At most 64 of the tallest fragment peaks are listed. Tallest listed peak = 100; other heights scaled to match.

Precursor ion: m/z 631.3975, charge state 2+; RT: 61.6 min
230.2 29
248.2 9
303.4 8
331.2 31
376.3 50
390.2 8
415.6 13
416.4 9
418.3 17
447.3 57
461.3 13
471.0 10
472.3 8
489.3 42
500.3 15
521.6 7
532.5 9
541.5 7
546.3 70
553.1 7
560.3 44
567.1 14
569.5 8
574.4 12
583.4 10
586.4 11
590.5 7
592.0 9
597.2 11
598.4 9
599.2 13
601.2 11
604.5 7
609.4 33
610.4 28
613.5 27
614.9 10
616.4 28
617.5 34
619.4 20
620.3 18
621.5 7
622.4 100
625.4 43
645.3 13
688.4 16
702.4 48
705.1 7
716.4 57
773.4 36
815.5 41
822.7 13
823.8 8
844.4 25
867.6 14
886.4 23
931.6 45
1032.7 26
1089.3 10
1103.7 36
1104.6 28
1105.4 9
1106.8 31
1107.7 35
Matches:
1) (tmt)-TSAAGVVAK(tmt), probability 0.99
Mods: a TMT 6/10/11-plex tag on the N-terminus and a TMT 6/10/11-plex tag on K9; Chemical formula: C50[13C]8H102N12[15N]2O16; Share of listed intensity explained: 51%; Cleavages seen: 8 of 8; Protein match: Gut-specific cysteine proteinase (PAPYR_6315, A0ABQ8UFJ1); Protein's organism: Paratrimastix pyriformis; Precursor neutral mass: 1260.780 Da; Peptide ends: one end was not made by the enzyme
Ions assigned: 376.3: y1; 447.3: y2; 546.3: y3; 702.4: y5; 773.4: y6; 931.6: y8; 331.2: b1; 418.3: b2; 489.3: b3; 560.3: b4; 617.5: b5; 716.4: b6; 815.5: b7; 886.4: b8; 472.3: b3-17; 303.4: a1; 390.2: a2; 461.3: a3; 688.4: a6; 622.4: prec-18^2

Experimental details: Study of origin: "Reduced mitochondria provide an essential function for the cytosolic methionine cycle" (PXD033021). Sampled organism(s): Paratrimastix pyriformis. Sample details: material: cells; tmt channels: differential centrifugation subcellular fractions (LOPIT). Digestion enzyme: trypsin. Which instrument and fragmentation? Orbitrap Fusion and CID. MS2 resolution: low (0.5 m/z tolerance).